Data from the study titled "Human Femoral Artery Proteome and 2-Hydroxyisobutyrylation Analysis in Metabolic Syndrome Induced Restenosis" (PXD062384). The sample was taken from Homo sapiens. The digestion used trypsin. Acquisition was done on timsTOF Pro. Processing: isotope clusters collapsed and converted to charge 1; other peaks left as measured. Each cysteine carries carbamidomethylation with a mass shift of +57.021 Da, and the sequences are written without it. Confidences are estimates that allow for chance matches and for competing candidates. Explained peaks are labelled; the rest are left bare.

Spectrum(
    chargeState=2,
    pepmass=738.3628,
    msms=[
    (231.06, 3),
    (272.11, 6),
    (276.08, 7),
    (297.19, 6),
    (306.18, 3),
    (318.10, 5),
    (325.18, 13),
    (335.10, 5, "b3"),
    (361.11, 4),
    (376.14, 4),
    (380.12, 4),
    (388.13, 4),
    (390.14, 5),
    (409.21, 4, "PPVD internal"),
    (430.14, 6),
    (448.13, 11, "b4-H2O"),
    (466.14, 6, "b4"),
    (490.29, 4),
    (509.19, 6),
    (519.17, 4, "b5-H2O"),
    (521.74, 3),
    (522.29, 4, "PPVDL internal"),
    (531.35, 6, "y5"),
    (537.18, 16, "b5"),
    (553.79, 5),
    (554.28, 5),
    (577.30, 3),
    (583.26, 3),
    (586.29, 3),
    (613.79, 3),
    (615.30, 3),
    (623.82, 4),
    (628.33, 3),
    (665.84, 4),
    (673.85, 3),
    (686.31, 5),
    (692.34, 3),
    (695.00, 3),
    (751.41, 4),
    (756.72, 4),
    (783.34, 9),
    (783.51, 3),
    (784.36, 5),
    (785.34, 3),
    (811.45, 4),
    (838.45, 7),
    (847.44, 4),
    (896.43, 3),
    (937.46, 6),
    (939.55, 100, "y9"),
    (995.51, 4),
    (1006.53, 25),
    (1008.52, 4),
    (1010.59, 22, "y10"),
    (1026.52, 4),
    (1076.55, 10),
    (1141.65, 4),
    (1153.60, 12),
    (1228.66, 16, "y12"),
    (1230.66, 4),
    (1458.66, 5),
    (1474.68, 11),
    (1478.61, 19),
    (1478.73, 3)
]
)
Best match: SCSMAPPVDLLTGK - 90%
Molecular formula: C62H106N16O21S2
Monoisotopic mass: 1474.7160 Da
Cleavages seen: 5 of 13
Protein match: Hephaestin (HEPH, Q9BQS7)
Position in protein: 365-378
Neutral mass: 1474.711 Da